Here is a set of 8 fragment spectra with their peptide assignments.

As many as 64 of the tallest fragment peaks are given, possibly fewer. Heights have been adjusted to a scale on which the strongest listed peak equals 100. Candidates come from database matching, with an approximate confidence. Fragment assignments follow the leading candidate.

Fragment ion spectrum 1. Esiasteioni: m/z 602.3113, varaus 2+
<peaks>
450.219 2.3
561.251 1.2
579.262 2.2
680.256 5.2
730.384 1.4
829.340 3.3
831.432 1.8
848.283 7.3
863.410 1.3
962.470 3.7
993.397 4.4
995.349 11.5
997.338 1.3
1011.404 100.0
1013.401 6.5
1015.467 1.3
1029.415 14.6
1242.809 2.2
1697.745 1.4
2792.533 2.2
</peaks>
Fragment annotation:
730.384,y7+
831.432,y8+
962.470,y9+
Best match: QLMTGNEAIAR (fairly confident, 90%)

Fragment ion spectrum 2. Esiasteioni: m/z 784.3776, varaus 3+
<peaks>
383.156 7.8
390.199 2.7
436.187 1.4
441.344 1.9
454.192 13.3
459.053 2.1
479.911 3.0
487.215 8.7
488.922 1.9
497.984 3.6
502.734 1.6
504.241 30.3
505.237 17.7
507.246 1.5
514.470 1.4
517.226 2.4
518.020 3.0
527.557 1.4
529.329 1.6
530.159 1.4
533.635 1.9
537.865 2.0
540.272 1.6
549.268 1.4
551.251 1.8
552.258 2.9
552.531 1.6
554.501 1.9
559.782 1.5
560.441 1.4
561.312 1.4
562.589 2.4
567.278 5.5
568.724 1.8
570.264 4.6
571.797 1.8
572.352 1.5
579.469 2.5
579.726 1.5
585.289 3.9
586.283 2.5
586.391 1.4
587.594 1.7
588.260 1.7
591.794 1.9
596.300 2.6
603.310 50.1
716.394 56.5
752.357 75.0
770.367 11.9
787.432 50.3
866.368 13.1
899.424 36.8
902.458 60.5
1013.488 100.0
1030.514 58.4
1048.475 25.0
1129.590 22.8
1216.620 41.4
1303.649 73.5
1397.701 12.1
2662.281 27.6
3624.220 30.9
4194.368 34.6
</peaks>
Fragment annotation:
390.199,y3+
504.241,y4+
603.310,y5+
716.394,y6+
787.432,y7+
902.458,y8+
1030.514,y9+
1129.590,y10+
1216.620,y11+
1303.649,y12+
585.289,b6+
770.367,b8+
1048.475,b10+
487.215,y4-NH3+
586.283,y5-NH3+
1013.488,y9-NH3+
507.246,y9-NH3++
383.156,b4-H2O+
454.192,b5-H2O+
567.278,b6-H2O+
752.357,b8-H2O+
899.424,b9-H2O+
Best match: EAEAALNAFMSSVQDALVNNEK (confident, 99%)

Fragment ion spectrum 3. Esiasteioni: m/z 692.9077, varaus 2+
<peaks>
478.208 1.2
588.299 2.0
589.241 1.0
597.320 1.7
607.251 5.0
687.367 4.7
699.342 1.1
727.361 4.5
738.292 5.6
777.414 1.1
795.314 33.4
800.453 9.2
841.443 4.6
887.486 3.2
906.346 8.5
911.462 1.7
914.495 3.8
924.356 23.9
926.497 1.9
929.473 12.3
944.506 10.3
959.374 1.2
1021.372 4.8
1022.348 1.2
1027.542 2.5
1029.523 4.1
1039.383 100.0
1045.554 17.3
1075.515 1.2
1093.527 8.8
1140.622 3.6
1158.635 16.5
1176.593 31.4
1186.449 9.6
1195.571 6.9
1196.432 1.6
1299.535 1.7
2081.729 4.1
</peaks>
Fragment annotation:
800.453,y8+
887.486,y9+
944.506,y10+
1045.554,y11+
1158.635,y12+
926.497,y10-H2O+
1027.542,y11-H2O+
1140.622,y12-H2O+
Best match: ILITGSPIGGISEK (fairly confident, 90%)

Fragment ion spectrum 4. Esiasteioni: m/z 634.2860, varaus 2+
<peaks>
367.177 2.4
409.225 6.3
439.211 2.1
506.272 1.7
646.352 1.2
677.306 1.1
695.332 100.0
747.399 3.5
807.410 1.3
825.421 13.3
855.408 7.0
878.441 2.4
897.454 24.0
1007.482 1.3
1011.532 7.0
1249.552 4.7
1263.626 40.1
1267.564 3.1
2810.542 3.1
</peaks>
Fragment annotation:
646.352,y5+
747.399,y6+
878.441,y7+
1007.482,y8+
1267.564,p+
Best match: EMEMTEDKVR (fairly confident, 90%)

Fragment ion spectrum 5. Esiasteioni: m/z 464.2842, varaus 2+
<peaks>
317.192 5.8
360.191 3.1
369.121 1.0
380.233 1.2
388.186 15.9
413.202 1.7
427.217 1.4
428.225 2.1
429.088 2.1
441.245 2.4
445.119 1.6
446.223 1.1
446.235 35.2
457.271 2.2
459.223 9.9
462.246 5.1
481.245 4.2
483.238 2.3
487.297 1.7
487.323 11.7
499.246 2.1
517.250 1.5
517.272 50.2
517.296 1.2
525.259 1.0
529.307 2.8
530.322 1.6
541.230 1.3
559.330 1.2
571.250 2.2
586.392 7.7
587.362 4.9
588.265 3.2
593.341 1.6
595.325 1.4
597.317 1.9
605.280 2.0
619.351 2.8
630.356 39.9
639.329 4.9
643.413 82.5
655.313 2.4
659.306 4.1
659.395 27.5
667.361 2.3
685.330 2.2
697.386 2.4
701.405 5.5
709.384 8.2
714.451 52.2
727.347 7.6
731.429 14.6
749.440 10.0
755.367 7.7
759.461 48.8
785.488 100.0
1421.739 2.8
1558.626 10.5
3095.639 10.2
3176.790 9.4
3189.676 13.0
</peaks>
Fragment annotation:
487.323,y5+
586.392,y6+
643.413,y7+
714.451,y8+
785.488,y9+
441.245,b6+
593.341,b8-H2O+
Best match: AAAAGVGIVAK (confident, 99%)

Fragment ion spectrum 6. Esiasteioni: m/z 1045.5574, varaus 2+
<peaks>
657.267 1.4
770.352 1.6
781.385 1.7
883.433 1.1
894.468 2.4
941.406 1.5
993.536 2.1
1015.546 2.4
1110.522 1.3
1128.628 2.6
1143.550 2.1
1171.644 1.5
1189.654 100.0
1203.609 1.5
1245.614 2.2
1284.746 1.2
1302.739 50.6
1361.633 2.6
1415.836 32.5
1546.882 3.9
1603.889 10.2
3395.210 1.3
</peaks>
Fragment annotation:
781.385,y6+
894.468,y7+
993.536,y8+
1189.654,y10+
1302.739,y11+
1415.836,y12+
1546.882,y13+
1603.889,y14+
1171.644,y10-H2O+
657.267,b7-H2O+
770.352,b8-H2O+
883.433,b9-H2O+
Best match: TADQAGMIIPVVITVYQDR (fairly confident, 90%)

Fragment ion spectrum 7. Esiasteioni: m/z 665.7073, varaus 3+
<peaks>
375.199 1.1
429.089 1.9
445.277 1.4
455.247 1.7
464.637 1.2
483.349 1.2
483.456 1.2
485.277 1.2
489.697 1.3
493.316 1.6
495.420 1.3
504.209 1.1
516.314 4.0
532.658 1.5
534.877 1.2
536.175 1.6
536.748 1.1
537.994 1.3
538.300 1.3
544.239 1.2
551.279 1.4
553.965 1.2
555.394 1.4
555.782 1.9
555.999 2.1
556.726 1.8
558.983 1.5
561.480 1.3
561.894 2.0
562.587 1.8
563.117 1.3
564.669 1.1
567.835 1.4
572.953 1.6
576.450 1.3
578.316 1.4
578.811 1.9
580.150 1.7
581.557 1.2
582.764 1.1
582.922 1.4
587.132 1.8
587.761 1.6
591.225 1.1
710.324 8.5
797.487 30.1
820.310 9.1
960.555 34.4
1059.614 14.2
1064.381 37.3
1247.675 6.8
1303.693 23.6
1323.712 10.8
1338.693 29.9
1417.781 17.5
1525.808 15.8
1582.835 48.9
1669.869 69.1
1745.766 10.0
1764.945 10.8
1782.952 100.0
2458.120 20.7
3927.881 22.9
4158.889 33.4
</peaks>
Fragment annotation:
445.277,y4+
516.314,y5+
797.487,y8+
960.555,y9+
1059.614,y10+
1525.808,y16+
1582.835,y17+
1669.869,y18+
1782.952,y19+
1764.945,y19-H2O+
Best match: VLLSGGGTGGHVYPAIAIANK (fairly confident, 90%)

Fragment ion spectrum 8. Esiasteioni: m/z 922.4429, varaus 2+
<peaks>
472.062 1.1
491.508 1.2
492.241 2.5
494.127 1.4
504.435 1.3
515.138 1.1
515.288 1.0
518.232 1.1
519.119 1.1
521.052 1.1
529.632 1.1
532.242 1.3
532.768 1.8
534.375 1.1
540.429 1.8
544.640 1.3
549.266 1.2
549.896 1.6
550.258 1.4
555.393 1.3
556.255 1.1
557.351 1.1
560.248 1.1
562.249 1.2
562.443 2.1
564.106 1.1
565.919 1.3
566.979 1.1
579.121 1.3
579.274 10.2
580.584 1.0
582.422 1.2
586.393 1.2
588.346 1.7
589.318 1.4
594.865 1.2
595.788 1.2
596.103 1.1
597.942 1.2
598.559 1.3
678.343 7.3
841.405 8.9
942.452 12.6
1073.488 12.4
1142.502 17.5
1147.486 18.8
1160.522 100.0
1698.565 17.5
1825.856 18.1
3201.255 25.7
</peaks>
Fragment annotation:
492.241,y5+
579.274,y6+
678.343,y7+
841.405,y8+
942.452,y9+
1073.488,y10+
1160.522,y11+
562.249,y6-NH3+
Best match: VSEGPTLSMTYVSGNSSK (fairly confident, 90%)

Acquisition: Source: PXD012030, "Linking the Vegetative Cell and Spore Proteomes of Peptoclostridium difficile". Organism(s): Clostridioides difficile 630. The study compares the proteomes of Peptoclostridium difficile vegetative cells and spores. 15N-labelled vegetative cells are mixed with unlabelled spores for relative quantification of proteins shared or specific to each cell form. Protein cleavage by trypsin.